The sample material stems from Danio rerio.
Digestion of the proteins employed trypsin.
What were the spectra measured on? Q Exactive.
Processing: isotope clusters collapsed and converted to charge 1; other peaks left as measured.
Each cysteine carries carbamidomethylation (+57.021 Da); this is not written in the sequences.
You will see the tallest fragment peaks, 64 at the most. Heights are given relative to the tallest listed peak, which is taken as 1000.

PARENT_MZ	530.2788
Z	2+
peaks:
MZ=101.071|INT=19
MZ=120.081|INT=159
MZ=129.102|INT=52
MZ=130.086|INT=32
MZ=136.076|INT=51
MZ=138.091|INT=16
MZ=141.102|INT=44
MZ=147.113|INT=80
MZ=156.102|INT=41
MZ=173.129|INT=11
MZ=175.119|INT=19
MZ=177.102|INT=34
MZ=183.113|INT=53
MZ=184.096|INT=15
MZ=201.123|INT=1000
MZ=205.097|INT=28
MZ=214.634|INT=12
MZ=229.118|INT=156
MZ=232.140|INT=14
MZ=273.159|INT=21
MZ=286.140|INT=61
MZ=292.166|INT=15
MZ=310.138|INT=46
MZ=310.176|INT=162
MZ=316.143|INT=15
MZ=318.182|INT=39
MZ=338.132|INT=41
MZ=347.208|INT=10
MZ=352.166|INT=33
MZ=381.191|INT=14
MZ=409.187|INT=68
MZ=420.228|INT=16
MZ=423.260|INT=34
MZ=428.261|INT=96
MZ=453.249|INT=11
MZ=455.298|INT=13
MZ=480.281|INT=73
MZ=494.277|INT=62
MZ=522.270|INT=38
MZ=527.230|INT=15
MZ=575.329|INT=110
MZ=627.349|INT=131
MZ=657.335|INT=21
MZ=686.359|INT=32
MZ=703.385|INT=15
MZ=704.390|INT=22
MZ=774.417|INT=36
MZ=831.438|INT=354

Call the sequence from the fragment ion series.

The precursor sits at m/z 530.2788 with charge 2+, so the neutral mass is 1058.543 Da.

Series: y; read from: C-terminus; start: water plus a proton (19.018):
y1 147.113: +128.095 = K
y2 310.176: +163.063 = Y
y3 423.260: +113.084 = L/I
y4 480.281: +57.021 = G
y5 627.349: +147.068 = F
y6 774.417: +147.068 = F
y7 831.438: +57.021 = G
The whole peptide (MH+) lies 228.11 above the last y ion, matching perhaps D + L/I, or E + V, or M + P (order unknown)

b ladder (N-terminus first), start = proton (1.007):
b2 229.118: +228.111 = perhaps D + L/I, or E + V, or M + P (order unknown)
b3 286.140: +57.022 = G

Combined: (228.111 Da)GFFGLYK. These steps give only the mass of each gap. L = Leu or Ile.

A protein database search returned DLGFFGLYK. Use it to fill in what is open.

DL weighs 228.111, for the gap of 228.111.
The whole peptide comes to 1058.544 Da, against 1058.543 measured.

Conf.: 0.99
Assignments: y1 at 147.113; y2 at 310.176; y3 at 423.260; y4 at 480.281; y5 at 627.349; y6 at 774.417; y7 at 831.438; b2 at 229.118; b3 at 286.140; y1-18 at 129.102; y1-17 at 130.086; y2-18 at 292.166; a2 at 201.123; int. GF-28 at 177.102; int. GF at 205.097; int. LGF at 318.182; int. GFF at 352.166; int. GFFG at 409.187; imm F at 120.081; imm Y at 136.076